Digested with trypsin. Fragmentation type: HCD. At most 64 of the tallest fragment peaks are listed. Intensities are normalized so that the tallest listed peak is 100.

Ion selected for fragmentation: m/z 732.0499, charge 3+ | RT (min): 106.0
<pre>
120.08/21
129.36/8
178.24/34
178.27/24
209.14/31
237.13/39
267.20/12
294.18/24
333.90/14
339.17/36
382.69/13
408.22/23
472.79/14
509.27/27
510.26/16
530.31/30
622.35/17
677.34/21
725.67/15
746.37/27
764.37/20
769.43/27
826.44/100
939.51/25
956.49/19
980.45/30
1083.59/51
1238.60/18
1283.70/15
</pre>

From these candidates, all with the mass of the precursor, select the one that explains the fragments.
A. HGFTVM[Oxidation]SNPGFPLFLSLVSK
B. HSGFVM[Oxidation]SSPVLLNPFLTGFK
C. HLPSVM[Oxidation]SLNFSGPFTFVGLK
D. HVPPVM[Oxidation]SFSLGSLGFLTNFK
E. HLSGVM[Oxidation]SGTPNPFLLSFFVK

D. Matched b and y ion counts: 0 for A, 1 for B, 0 for C, 14 for D and 0 for E.

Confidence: near certain
Peak identities:
m/z 120.08: F immonium
m/z 209.14: a2
m/z 237.13: b2
m/z 294.18: y2
m/z 339.17: b6²⁺
m/z 382.69: b7²⁺
m/z 408.22: y3
m/z 509.27: y4
m/z 530.31: b5
m/z 622.35: y5
m/z 677.34: b6
m/z 746.37: b7-H2O
m/z 764.37: b7
m/z 769.43: y6
m/z 826.44: y7
m/z 1083.59: y10
m/z 1283.70: y12